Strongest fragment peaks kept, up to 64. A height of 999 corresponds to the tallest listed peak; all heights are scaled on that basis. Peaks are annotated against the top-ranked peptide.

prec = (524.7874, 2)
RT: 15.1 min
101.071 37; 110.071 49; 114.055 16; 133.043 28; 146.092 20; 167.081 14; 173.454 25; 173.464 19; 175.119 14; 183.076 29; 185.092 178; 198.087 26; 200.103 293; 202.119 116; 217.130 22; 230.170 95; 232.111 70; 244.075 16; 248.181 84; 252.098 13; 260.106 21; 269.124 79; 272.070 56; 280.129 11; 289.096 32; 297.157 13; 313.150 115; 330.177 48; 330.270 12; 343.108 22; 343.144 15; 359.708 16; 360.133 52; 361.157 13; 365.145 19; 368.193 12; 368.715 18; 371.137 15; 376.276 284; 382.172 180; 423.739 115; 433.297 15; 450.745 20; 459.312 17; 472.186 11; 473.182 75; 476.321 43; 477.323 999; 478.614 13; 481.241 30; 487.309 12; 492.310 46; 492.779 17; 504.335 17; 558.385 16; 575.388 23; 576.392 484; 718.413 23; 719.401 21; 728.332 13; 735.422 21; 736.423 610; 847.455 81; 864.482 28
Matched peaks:
101.071 imm. Q
114.055 b1
133.043 imm. C(cam)
167.081 b2-H2O
185.092 b2
200.103 int(AQ)
230.170 intact tag
232.111 int(C[+57.0215]V-CO)
260.106 int(C[+57.0215]V)
289.096 int(QC[+57.0215])
313.150 b3
343.144 int(C[+57.0215]VT-H2O)
359.708 y4-H2O^2
360.133 int(AQC[+57.0215])
361.157 int(C[+57.0215]VT)
368.715 y4^2
376.276 y1
423.739 y5-H2O^2
459.312 y2-H2O
473.182 b4
477.323 y2
558.385 y3-H2O
576.392 y3
718.413 y4-H2O
719.401 y4-NH3
736.423 y4
847.455 y5-NH3
864.482 y5
Candidates, best first:
#1 [+42.0106]-AAQC[+57.0215]VTK[+229.1629] (0.99)
Molecular formula: C41[13C]4H78N11[15N]O14S | Bond coverage: 6 of 6 | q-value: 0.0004 | Taxon: Homo sapiens | Residues whose order the peaks leave open: none

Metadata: Sample source (organism): Homo sapiens. Sample details: material: sperm from semen; clinical group: normal. Peptides were generated by digestion with trypsin. Mass spectrometer Orbitrap Fusion, fragmentation HCD.